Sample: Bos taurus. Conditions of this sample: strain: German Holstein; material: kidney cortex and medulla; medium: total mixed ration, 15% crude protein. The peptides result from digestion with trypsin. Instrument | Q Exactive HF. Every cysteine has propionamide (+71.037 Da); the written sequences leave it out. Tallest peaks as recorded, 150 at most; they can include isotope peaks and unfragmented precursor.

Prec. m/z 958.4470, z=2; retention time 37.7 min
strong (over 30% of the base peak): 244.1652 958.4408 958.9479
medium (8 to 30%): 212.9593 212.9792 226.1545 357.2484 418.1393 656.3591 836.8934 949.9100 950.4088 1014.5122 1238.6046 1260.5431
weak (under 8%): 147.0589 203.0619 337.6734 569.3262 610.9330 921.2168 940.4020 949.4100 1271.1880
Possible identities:
1. NECFLSHKDDSPDLPK - 99%
Calculated monoisotopic mass: 1914.8782 Da | Explained intensity: 73% | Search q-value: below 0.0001 | Species: Bos taurus | Observed mass: 1914.879 Da | Stretches of unproven order: N1-E2, F4-L5, S6-H7, K8-D10, P12-D13, P15-K16
Peak assignments: y2+ = 244.1652, y3+ = 357.2484, y5+ = 569.3262, y6+ = 656.3591, y9+ = 1014.5122, y11+ = 1238.6046, y14++ = 836.8934, b3+ = 418.1393, b10+ = 1260.5431, y2-H2O+ = 226.1545, precursor++ = 958.4408, precursor++ M+1 = 958.9479